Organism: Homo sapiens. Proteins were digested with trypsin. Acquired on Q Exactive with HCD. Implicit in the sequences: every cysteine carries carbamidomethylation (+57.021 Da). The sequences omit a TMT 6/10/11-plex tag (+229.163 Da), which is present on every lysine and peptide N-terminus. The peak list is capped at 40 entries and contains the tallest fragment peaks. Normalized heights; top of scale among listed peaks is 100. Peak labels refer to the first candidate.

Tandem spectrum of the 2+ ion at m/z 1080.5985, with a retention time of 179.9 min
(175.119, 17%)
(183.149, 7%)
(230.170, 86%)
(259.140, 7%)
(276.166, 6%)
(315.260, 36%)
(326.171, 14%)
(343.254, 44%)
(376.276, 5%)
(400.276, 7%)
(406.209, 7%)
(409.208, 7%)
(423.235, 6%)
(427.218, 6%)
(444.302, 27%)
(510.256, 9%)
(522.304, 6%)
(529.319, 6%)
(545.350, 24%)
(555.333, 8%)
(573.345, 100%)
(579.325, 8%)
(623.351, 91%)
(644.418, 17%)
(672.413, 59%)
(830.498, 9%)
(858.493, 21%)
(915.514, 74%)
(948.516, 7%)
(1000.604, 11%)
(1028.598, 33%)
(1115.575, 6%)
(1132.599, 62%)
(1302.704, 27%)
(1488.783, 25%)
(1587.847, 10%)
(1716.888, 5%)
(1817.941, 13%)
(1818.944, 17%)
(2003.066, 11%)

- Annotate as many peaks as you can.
  y1 +R 175.119
y2 +T 276.166
y3 +F 423.235
y4 +V 522.304
y5 +T 623.351
y8 +PID 948.516
y10 +PS 1132.599
y12 +GI 1302.704
y13 +W 1488.783
y14 +V 1587.847
y15 +E 1716.888
y16 +T 1817.941
b1 +I 343.254
b2 +T 444.302
b3 +E 573.345
b4 +V 672.413
b5 +W 858.493
b6 +G 915.514
b7 +I 1028.598
y2-NH3 259.140
y3-NH3 406.209
y10-NH3 1115.575
b3-H2O 555.333
a1 315.260
a3 545.350
a4 644.418
a5 830.498
a7 1000.604
PID internal 326.171
PIDT internal 427.218
PSPID internal 510.256
cleaved tag 230.170
y16 M+1 1818.944

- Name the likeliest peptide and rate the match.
  ITEVWGIPSPIDTVFTR
Chance of being right: 99%

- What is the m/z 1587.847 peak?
  mz=1587.847; ion=y14; description=the last 14 residues (VWGIPSPIDTVFTR), charge 1+

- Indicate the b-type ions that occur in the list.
  b1, b2, b3, b4, b5, b6 and b7.

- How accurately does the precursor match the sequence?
  By calculation the m/z is 1080.5987, which means an error of -0.2 ppm.

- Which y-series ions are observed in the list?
  y1, y2, y3, y4, y5, y8, y10, y12, y13, y14, y15 and y16.